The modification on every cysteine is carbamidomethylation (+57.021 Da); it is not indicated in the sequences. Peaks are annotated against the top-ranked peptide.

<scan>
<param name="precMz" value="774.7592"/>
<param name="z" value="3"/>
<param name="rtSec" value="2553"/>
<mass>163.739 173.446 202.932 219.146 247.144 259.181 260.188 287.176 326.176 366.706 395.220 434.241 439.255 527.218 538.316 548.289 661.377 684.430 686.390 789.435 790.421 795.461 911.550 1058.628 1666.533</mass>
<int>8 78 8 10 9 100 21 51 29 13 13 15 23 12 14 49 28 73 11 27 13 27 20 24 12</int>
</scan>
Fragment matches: 247.14 VF internal | 259.18 a2 | 287.18 b2 | 434.24 b3 | 439.26 PLDL internal | 548.29 b5 | 661.38 b6 | 684.43 y6 | 789.44 b8 | 795.46 y7-17 | 911.55 y8 | 1058.63 y9
Peptide call: [Delta:H(2)C(2)]-FLFGGLAGM[Oxidation]GATVFVQPLDLVK (confidence 0.40)
Neutral mass: 2321.256 Da

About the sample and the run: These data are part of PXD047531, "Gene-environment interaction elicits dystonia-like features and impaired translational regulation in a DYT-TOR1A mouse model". The sample material stems from Mus musculus. Recorded for this sample: material: cerebral cortex; treatment: naive (no nerve injury); fraction: 5. The digesting enzyme was trypsin. For these measurements the instrument was Orbitrap Fusion and fragmentation was done by HCD.